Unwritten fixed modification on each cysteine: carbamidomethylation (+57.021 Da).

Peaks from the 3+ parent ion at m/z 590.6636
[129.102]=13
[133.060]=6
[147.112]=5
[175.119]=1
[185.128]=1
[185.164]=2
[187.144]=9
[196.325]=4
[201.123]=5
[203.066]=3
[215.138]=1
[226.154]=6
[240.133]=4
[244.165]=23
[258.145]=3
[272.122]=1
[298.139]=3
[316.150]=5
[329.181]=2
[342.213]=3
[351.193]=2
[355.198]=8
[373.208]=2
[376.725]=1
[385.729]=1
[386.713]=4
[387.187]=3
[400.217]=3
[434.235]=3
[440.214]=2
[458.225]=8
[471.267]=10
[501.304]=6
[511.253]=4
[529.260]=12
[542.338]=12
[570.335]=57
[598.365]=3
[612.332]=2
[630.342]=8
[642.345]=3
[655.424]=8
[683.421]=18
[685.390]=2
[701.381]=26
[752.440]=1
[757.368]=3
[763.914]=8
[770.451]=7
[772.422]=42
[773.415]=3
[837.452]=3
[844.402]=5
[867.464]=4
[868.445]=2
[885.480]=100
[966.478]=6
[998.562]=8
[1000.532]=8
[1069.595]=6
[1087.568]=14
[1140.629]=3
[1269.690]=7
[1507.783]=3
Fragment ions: 147.112 y(1) +K | 244.165 y(2) +P | 373.208 y(3) +E | 501.304 y(4) +K | 630.342 y(5) +E | 701.381 y(6) +A | 351.193 y(6)(2+) | 772.422 y(7) +A | 386.713 y(7)(2+) | 1000.532 y(9) +DI | 1087.568 y(10) +S | 471.267 b(5) | 570.335 b(6) +V | 683.421 b(7) +L | 342.213 b(7)(2+) | 770.451 b(8) +S | 385.729 b(8)(2+) | 885.480 b(9) +D | 998.562 b(10) +I | 1069.595 b(11) +A | 1140.629 b(12) +A | 1269.690 b(13) +E | 763.914 b(15)(2+) +KE | 129.102 y(1)-H2O | 226.154 y(2)-H2O | 355.198 y(3)-H2O | 612.332 y(5)-H2O | 752.440 b(8)-H2O | 376.725 b(8)-H2O(2+) | 867.464 b(9)-H2O | 868.445 b(9)-NH3 | 434.235 b(9)-H2O(2+) | 542.338 a(6) | 655.424 a(7) | 185.128 internal-IA | 201.123 internal-LS | 203.066 internal-SD | 240.133 internal-EK-H2O | 258.145 internal-EK | 272.122 internal-AAE | 298.139 internal-LSD-H2O | 316.150 internal-LSD | 329.181 internal-AEK | 387.187 internal-EKE | 400.217 internal-AAEK | 458.225 internal-AEKE
Peptide call: RIGSGVLSDIAAEKEPK
Estimated probability: 99%
Next best: none close
Precursor mass error: +0.4 ppm | Intensity explained: 86% | Backbone bonds with an ion: 12 of 16 | Source protein: Phenylalanine ammonia-lyase (SMACR_05651, A0A8S8ZFE3) | Species: Sordaria macrospora | Observed mass: 1768.969 Da | Order taken from the database: R1-G5

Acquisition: The biological material was derived from Sordaria macrospora. Proteolysis: trypsin.